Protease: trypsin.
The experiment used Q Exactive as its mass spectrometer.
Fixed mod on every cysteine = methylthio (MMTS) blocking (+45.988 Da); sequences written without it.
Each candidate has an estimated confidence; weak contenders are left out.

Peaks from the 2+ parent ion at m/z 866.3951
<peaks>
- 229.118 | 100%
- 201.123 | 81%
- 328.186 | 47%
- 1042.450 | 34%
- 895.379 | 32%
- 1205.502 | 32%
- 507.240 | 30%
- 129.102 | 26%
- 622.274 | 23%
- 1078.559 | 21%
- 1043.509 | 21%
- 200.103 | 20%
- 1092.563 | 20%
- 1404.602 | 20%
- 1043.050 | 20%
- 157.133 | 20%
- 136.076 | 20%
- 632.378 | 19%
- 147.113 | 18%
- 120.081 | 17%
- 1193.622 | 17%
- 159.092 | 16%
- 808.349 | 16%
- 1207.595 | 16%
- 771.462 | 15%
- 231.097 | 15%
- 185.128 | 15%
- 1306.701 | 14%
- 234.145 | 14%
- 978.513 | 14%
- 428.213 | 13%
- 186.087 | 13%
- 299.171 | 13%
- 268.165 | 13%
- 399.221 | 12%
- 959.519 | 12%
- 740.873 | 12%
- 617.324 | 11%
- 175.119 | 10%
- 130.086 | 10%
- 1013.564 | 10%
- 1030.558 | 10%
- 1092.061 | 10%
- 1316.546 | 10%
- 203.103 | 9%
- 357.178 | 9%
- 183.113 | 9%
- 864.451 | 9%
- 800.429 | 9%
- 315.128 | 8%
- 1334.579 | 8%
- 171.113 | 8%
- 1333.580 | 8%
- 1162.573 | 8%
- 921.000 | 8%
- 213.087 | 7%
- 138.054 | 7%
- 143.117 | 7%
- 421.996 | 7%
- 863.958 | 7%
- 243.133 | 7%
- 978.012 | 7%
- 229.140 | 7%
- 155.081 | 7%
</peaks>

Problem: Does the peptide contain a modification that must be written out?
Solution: Yes, the peptide bears deamidation on N1.

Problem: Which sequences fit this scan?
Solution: N(deam)LVAQYFSWDGTDSK
Assignment confidence: confident

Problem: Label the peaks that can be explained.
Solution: imm(F) at 120.08, y1-H2O at 129.10, y1-NH3 at 130.09, imm(Y) at 136.08, int VA-CO at 143.12, y1 at 147.11, imm(W) at 159.09, int VA at 171.11, int AQ at 200.10, a2 at 201.12, b2 at 229.12, y2 at 234.15, int VAQ at 299.17, b3 at 328.19, b4 at 399.22, y5 at 507.24, y6 at 622.27, y7 at 808.35, y8 at 895.38, y9 at 1042.45, y10 at 1205.50, y11-NH3 at 1316.55, y11 at 1333.58, y11 isotope at 1334.58, y12 at 1404.60

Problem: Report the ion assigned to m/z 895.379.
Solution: The ion y8 gives the peak at m/z 895.379; it corresponds to the last 8 residues (SWDGTDSK), charge 1+.

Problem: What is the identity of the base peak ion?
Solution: The ion b2 gives the peak at m/z 229.118; it corresponds to the first 2 residues (NL), charge 1+.